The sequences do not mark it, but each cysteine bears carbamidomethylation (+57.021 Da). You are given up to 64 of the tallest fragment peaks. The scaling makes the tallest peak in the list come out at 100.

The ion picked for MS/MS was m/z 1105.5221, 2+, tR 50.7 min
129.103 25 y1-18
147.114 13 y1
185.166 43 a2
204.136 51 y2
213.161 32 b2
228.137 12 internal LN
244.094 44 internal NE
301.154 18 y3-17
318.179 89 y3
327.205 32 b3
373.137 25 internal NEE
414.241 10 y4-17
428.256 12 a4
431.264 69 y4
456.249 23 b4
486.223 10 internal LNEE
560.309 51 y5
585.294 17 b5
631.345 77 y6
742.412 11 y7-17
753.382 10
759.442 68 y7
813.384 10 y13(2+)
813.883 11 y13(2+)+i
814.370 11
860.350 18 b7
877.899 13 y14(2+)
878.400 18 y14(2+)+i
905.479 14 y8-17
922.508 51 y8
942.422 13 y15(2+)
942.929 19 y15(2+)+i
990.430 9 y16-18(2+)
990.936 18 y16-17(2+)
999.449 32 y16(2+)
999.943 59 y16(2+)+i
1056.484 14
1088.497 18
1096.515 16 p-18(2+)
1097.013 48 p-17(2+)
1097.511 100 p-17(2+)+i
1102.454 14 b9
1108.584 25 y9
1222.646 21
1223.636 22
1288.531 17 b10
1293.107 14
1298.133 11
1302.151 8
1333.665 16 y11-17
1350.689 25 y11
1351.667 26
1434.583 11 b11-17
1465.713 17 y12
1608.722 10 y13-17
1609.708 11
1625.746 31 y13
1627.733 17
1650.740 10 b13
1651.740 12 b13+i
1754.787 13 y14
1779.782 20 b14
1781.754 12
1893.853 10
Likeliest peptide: VLNEECDQNWYKAELNGK 99%
Molecular formula: C95H144N26O33S
Calculated mass: 2209.0110 Da
Source protein: Growth factor receptor-bound protein 2 (GRB2, P62993)
Protein positions: 27-44
Taxon: Homo sapiens
Neutral mass: 2209.030 Da

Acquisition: Biological source: Homo sapiens. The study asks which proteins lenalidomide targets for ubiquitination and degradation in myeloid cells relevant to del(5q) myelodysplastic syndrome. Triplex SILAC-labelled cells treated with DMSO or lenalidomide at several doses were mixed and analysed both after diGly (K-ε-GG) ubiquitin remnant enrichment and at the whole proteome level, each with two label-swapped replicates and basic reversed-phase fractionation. Conditions of this sample: extract: whole proteome; method: triplex SILAC (light/medium/heavy), basic reversed-phase fractionation, Q Exactive; silac mix: light DMSO, medium lenalidomide 1 uM, heavy lenalidomide 10 uM; fraction: 23. Proteins were subjected to digestion with trypsin. Fragmentation was done with HCD.